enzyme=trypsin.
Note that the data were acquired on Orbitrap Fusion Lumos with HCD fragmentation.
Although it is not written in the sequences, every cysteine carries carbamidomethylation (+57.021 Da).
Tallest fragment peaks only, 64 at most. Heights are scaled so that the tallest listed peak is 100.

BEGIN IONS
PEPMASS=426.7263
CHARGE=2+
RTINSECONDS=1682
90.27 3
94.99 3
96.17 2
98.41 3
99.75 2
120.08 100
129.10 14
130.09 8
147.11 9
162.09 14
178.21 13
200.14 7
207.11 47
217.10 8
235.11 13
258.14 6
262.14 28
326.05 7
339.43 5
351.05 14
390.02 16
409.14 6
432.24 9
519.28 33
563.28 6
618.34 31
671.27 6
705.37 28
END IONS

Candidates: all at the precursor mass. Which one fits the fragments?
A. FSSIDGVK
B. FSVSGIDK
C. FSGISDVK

B, peptide FSVSGIDK. How many b and y ions match? 4 for A, 7 for B and 4 for C.

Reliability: near certain, 99%
Explained peaks:
| m/z | ion |
|---|---|
| 120.08 | Imm-F |
| 129.10 | y(1)-H2O |
| 130.09 | y(1)-NH3 |
| 147.11 | y(1) |
| 207.11 | a(2) |
| 217.10 | b(2)-H2O |
| 235.11 | b(2) |
| 258.14 | int. SGI |
| 262.14 | y(2) |
| 432.24 | y(4) |
| 519.28 | y(5) |
| 618.34 | y(6) |
| 705.37 | y(7) |